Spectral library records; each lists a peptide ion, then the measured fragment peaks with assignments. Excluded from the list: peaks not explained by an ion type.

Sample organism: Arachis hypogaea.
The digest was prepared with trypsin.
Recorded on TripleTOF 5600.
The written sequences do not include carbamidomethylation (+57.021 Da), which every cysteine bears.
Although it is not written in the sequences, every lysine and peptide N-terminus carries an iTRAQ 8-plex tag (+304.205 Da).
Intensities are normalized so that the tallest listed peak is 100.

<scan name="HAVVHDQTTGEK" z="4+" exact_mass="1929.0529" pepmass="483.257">
<mz_values>110.071 257.158 306.695 356.229 442.268 451.229 451.316 513.304 637.376 1174.632</mz_values>
<intensity_values>100 14 6 6 25 7 42 18 18 9</intensity_values>
<label>"imm(H)" "b_2++" "b_3++" "b_4++" "b_1" "internal VVHD" "y_1" "b_2" "y_3" "b_8-H2O"</label>
</scan>
Confidence: 0.99